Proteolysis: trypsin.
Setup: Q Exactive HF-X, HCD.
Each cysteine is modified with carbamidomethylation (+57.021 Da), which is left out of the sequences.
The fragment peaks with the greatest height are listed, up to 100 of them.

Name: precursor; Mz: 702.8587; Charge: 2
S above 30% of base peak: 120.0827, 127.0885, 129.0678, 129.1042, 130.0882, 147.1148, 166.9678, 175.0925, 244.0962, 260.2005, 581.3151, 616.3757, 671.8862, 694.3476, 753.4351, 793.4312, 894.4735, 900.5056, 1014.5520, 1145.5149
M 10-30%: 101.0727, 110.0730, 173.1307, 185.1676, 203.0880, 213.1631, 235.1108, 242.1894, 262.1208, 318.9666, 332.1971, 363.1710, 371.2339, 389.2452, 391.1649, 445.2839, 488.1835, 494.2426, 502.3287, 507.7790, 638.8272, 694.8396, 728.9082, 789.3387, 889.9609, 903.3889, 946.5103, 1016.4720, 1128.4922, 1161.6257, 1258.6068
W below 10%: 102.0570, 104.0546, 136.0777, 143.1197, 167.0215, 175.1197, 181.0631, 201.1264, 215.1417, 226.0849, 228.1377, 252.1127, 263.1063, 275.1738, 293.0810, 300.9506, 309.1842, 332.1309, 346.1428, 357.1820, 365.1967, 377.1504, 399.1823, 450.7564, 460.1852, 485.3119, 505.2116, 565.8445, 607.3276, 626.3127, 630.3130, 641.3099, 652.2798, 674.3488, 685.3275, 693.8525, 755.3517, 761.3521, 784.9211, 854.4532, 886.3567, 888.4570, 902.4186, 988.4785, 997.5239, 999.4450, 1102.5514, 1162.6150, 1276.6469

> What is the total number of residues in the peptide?
12 amino acid residues.

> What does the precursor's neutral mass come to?
The m/z less the proton mass (1.00728), all multiplied by 2, is 1403.703 Da.

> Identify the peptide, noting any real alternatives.
GADFNFHNIELK (prob. 99%)

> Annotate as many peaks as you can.
101.0727  a2
102.0570  imm(E)
110.0730  imm(H)
120.0827  imm(F)
129.0678  b2
129.1042  y1-H2O
130.0882  y1-NH3
147.1148  y1
226.0849  b3-H2O
228.1377  int. NI
235.1108  int. DF-CO
242.1894  y2-H2O
244.0962  b3
252.1127  int. HN
260.2005  y2
262.1208  int. FN
263.1063  int. DF
357.1820  int. NIE
363.1710  a4
365.1967  int. HNI
371.2339  y3-H2O
377.1504  int. DFN
389.2452  y3
391.1649  b4
399.1823  int. NFH
450.7564  y7++
488.1835  b5-NH3
494.2426  int. HNIE
502.3287  y4
505.2116  b5
507.7790  y8++
581.3151  y9++
616.3757  y5
630.3130  y10-NH3++
638.8272  y10++
652.2798  b6
674.3488  y11++
693.8525  parent-H2O++
694.3476  parent-NH3++
753.4351  y6
761.3521  a7
789.3387  b7
886.3567  b8-NH3
900.5056  y7
903.3889  b8
988.4785  a9
997.5239  y8-NH3
999.4450  b9-NH3
1014.5520  y8
1016.4720  b9
1128.4922  b10-NH3
1145.5149  b10
1161.6257  y9
1258.6068  b11
1276.6469  y10

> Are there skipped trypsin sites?
Zero.

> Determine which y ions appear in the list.
y1, y2, y3, y4, y5, y6, y7, y8, y9, y10 and y11.

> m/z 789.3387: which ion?
Peak m/z 789.3387 -> b7: the first 7 residues (GADFNFH), charge 1+.

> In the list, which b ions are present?
b2, b3, b4, b5, b6, b7, b8, b9, b10 and b11.